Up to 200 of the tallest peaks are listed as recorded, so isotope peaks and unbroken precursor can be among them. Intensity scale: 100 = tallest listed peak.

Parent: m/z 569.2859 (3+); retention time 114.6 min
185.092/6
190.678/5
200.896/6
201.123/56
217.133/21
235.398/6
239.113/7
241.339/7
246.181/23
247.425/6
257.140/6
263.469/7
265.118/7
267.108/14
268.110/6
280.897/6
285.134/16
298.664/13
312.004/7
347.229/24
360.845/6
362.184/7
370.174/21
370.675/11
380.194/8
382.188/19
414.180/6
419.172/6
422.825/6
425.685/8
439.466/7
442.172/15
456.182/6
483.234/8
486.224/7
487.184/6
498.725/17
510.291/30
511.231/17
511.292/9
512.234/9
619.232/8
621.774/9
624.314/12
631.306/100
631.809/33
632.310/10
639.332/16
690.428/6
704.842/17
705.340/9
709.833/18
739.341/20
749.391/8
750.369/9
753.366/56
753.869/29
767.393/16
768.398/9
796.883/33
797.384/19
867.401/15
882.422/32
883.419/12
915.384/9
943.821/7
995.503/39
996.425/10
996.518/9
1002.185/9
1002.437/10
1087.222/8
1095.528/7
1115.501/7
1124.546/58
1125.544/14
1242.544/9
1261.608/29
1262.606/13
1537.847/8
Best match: LSPFHELDQEYTVK (0.99)
PTMs: none
Molecular formula: C78H116N18O25
Monoisotopic mass: 1704.8359 Da
Taxon: Chlorobaculum tepidum
Neutral mass: 1704.836 Da
Peak annotations: int. SP (185.09), b2 (201.12), int. HE-CO (239.11), y2 (246.18), int. FH-CO (257.14), int. YT (265.12), int. HE (267.11), int. HE isotope (268.11), int. FH (285.13), y3 (347.23), int. HEL-H2O (362.18), int. HEL (380.19), int. PFH (382.19), int. FHE (414.18), y4 (510.29), int. PFHE (511.23), y4 isotope (511.29), int. PFHE isotope (512.23), int. PFHEL (624.31), y10^2+ (631.31), y10^2+ isotope (631.81), y10^2+ 2nd isotope (632.31), y5 (639.33), y11^2+ (704.84), y11^2+ isotope (705.34), int. PFHELD (739.34), y6-NH3 (750.37), y12^2+ (753.37), y12^2+ isotope (753.87), y6 (767.39), y6 isotope (768.40), y13^2+ (796.88), y13^2+ isotope (797.38), y7 (882.42), y7 isotope (883.42), y8 (995.50), y9 (1124.55), y9 isotope (1125.54), y10 (1261.61), y10 isotope (1262.61)

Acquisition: Organism of origin: Chlorobaculum tepidum TLS. Conditions of this sample: material: whole cell lysate; time: 40 hours post incubation. The enzyme used for digestion was trypsin. Note that fragmentation was by HCD.